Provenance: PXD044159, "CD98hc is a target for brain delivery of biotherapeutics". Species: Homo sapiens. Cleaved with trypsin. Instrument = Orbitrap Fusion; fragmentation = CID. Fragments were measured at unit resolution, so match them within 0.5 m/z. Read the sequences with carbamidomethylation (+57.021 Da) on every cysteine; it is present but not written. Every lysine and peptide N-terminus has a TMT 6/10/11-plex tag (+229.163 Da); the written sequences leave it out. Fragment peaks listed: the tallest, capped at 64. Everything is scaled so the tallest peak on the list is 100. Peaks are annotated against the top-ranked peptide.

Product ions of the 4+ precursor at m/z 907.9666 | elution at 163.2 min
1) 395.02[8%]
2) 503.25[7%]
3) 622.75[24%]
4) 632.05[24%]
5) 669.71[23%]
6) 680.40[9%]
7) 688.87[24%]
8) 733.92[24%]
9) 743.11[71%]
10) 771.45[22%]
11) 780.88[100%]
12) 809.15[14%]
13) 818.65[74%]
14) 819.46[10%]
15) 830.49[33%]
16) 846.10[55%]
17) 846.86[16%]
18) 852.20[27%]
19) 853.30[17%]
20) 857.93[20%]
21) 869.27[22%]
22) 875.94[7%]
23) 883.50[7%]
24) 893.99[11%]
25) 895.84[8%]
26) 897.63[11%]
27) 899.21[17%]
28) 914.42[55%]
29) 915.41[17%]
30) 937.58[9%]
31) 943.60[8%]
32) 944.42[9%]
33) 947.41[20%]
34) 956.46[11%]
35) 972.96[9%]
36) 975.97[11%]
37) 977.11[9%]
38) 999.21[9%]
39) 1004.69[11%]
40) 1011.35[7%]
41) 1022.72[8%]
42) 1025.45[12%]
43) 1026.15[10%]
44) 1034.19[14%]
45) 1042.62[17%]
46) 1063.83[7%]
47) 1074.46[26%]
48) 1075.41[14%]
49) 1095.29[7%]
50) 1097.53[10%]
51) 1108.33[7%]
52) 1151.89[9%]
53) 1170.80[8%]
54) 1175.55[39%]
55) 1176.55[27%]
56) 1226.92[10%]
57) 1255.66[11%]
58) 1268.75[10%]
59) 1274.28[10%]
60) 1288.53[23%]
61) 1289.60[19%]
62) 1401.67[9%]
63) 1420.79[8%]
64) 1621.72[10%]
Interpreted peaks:
503.25 → y5
680.40 → b7(2+)
688.87 → b13(3+)
743.11 → b14(3+)
771.45 → b3-H2O
780.88 → b15(3+)
818.65 → b16(3+)
830.49 → b9(2+)
852.20 → b17(3+)
914.42 → y9
915.41 → y9 13C
947.41 → b11(2+) or y24(3+)
975.97 → y18-H2O(2+)
1074.46 → y10
1075.41 → y10 13C
1095.29 → b24(3+)
1170.80 → b15(2+)
1175.55 → y11
1176.55 → y11 13C
1226.92 → b16(2+)
1268.75 → b17-H2O(2+)
1274.28 → y22(2+)
1288.53 → y12
1289.60 → y12 13C
1401.67 → y13
1621.72 → y15
Candidates, best first:
* SKDYEFMWNPHLGYILTCPSNLGTGLR isolated at M+1 0.75
Neutral mass: 3627.837 Da (M+1 peak)